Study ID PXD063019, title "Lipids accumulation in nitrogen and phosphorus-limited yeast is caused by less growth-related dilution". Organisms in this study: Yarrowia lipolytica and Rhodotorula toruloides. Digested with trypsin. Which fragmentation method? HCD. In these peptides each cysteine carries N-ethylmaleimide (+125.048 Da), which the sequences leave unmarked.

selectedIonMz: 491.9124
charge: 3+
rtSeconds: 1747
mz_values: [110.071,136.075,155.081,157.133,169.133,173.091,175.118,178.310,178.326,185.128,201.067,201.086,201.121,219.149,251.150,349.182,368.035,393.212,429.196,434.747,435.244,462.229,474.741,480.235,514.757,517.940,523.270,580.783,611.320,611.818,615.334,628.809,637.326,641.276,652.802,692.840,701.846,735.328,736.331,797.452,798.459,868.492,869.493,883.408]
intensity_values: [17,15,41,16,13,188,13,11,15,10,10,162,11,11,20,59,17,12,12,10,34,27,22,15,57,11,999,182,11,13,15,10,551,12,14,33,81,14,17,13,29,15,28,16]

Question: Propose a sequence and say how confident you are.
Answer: AELDPYGHRYPR
Confidence: 0.99

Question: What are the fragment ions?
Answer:
523.270	y8++
637.326	y10++
173.091	a2
580.783	y9++
201.086	b2
701.846	y11++
514.757	y8-NH3++
692.840	y11-H2O++
474.741	y7++
110.071	H immonium
136.075	Y immonium
175.118	y1
393.212	y6++
429.196	b4
628.809	y10-NH3++

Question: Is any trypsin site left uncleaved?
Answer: Number missed: 1, directly after R9.